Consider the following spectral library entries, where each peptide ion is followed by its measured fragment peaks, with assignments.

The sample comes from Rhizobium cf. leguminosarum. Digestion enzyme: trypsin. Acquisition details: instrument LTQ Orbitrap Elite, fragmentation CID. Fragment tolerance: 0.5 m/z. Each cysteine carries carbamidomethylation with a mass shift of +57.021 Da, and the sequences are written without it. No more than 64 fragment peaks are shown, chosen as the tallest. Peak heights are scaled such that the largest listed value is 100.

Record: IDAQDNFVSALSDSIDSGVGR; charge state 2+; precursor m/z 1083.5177
<peaks>
- 475.1 11 y5
- 590.2 17 y6
- 591.1 4 y6 iso1
- 640.1 5 b6-NH3
- 703.4 4 y7
- 770.2 5
- 772.3 5 y8-H2O
- 787.3 6 b7-NH3
- 790.3 15 y8
- 791.3 10
- 804.3 7 b7
- 860.3 5
- 886.3 12 b8-NH3
- 887.3 6
- 903.3 12 b8
- 905.5 20 y9
- 906.3 10 y9 iso1
- 925.3 5
- 944.2 5
- 969.5 8 y19++
- 969.9 6
- 973.3 5 b9-NH3
- 974.4 5
- 992.4 68 y10
- 993.4 33 y10 iso1
- 994.3 5
- 1027.8 6
- 1044.2 6
- 1045.5 4
- 1057.4 4
- 1061.4 13 b10
- 1062.5 4 b10 iso1
- 1066.3 11
- 1105.5 33 y11
- 1106.5 22 y11 iso1
- 1107.5 5
- 1157.5 13 b11-NH3
- 1174.4 13 b11
- 1175.5 11 b11 iso1
- 1176.5 23 y12
- 1177.6 17 y12 iso1
- 1178.5 15
- 1243.6 4 b12-H2O
- 1244.6 5 b12-NH3
- 1245.5 9 y13-H2O
- 1246.6 5
- 1263.6 100 y13
- 1264.6 59 y13 iso1
- 1265.5 18
- 1362.6 33 y14
- 1363.6 16 y14 iso1
- 1364.6 10
- 1376.6 8 b13
- 1392.6 4
- 1509.7 8 y15
- 1510.8 8 y15 iso1
- 1578.6 6
- 1579.4 5
- 1623.8 8 y16
- 1624.8 4 y16 iso1
- 1691.7 6 b16
- 1738.7 7 y17
- 1739.7 4 y17 iso1
- 1935.1 4
</peaks>
Est. probability: 99%